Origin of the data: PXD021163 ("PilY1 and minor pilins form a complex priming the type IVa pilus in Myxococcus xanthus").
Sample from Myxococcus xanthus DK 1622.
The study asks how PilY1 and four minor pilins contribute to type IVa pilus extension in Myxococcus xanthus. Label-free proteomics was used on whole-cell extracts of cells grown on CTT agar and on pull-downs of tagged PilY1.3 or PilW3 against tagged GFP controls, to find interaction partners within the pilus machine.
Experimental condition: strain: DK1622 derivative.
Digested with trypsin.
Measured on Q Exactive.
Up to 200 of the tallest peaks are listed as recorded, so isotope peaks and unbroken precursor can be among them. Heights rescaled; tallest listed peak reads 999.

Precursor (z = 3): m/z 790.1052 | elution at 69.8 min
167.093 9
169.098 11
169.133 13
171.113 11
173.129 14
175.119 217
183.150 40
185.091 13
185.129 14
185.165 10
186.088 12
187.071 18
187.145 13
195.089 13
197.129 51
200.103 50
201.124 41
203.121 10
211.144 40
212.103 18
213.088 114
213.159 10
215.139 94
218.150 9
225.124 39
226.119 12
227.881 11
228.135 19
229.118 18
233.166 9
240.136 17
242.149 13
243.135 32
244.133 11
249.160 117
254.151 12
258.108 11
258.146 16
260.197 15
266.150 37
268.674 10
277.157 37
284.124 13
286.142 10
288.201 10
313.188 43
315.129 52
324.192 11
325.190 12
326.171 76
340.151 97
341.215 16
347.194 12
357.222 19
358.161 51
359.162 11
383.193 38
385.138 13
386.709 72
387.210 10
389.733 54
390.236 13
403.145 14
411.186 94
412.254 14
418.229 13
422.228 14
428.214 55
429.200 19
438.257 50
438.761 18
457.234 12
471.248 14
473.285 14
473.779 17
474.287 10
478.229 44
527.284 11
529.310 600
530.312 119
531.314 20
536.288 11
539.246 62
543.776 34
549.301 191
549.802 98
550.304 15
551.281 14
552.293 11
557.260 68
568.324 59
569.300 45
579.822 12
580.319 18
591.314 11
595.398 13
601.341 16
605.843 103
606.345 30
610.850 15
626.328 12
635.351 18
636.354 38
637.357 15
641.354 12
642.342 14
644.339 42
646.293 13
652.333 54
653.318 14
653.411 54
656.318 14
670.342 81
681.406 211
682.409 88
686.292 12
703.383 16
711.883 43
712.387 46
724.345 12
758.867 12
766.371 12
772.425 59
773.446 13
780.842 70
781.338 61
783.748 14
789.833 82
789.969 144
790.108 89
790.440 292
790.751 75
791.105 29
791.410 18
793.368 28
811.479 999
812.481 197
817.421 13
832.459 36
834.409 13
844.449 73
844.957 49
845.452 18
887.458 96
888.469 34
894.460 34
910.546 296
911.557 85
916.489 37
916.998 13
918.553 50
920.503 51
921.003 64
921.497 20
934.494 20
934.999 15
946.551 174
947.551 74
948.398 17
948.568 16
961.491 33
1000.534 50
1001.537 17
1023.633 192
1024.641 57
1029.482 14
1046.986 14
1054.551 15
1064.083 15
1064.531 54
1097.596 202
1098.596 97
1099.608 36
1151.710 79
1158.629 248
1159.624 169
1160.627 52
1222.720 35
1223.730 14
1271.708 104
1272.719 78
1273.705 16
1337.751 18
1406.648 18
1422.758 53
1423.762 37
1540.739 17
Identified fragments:
ion	m/z
y1	175.119
y2	288.201
y5	529.310
y6	644.339
y7	772.425
y8	887.458
y9	1000.534
y10	1097.596
y10 2+	549.301
y11 2+	605.843
y13	1422.758
y13 2+	711.883
y16 2+	844.449
b3	357.222
b5	568.324
b6	681.406
b7 2+	389.733
b8 2+	438.257
b9	946.551
b9 2+	473.779
b11	1158.629
b11 2+	579.822
b12	1271.708
b12 2+	636.354
b17 2+	920.503
y6-H2O	626.328
a6	653.411
a9	918.553
precursor 3+	790.108
internal GSL-H2O	240.136
internal GSL	258.146
internal PPA	266.150
internal APD	284.124
internal PDL	326.171
internal PPAPD	478.229
internal PPAPDL	591.314
b7 2+ 13C	390.236
b8 2+ 13C	438.761
y5 13C	530.312
y5 13C2	531.314
y10 2+ 13C	549.802
y10 2+ 13C2	550.304
b11 2+ 13C	580.319
y11 2+ 13C	606.345
b6 13C	682.409
y13 2+ 13C	712.387
y16 2+ 13C	844.957
y16 2+ 13C2	845.452
y8 13C	888.469
b17 2+ 13C	921.003
b17 2+ 13C2	921.497
b9 13C	947.551
y9 13C	1001.537
y10 13C	1098.596
y10 13C2	1099.608
b11 13C	1159.624
b11 13C2	1160.627
b12 13C	1272.719
y13 13C	1423.762
Proposed sequence: SRLPNLPPAPDLPLDKDPGSLR
How sure: confident
Not ruled out: none close
PTMs: none
Formula: C105H174N30O32
Monoisotopic mass: 2367.2910 Da
Explained intensity: 44%
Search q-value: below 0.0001
Protein: Non-ribosomal peptide synthase/polyketide synthase (MXAN_4299, Q1D4E9)
Position in protein: 267-288
Protein's organism: Myxococcus xanthus
Observed mass: 2367.294 Da
Likely interfering peptide: ELDAQLVPLQQAVR, charge 2, m/z 790.44; its peaks: b2 243.135, b3 358.161, b4 429.200, y4 473.285, b5 557.260, y5 601.341, b6 670.342, y7 811.479, y8 910.546, y9 1023.633, y11 1222.720, y12 1337.751